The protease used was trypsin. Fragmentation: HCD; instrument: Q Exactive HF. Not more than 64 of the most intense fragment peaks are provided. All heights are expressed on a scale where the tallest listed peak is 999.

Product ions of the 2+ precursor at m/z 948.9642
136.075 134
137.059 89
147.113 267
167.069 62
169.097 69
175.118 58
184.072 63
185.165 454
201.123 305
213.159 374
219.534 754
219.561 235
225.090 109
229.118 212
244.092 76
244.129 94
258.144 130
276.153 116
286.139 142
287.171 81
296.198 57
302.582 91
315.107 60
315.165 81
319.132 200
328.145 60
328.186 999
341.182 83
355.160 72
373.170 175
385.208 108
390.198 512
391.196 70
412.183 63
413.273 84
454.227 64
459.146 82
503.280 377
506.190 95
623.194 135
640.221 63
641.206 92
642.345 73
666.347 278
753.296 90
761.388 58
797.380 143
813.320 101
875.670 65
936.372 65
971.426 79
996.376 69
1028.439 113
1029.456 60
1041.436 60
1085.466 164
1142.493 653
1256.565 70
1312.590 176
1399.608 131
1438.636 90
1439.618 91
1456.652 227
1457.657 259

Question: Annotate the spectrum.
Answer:
y1 +K	147.113
y2 +E	276.153
y3 +N	390.198
y4 +I	503.280
y5 +Y	666.347
y6 +M	797.380
y7 +C(+71.04)	971.426
y8 +G	1028.439
y9 +G	1085.466
y10 +G	1142.493
y12 +GL	1312.590
y13 +S	1399.608
y14 +G	1456.652
b2 +VL	213.159
b3 +D	328.186
b7	642.345
y2-18	258.144
y3-17	373.170
y14-18	1438.636
y14-17	1439.618
a2	185.165
LD-28 internal	201.123
LD internal	229.118
NE internal	244.092
DIG internal	286.139
IGSG internal	315.165
YIN internal	391.196
immonium Y	136.075
y14 M+1	1457.657

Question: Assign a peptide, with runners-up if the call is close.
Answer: VLDIGSGLGGGC(+71.04)MYINEK
Conf.: good, 90%

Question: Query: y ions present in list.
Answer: y1, y2, y3, y4, y5, y6, y7, y8, y9, y10, y12, y13 and y14.

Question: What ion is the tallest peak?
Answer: m/z 328.186 is assigned as b3, that is, the first 3 residues (VLD), charge 1+.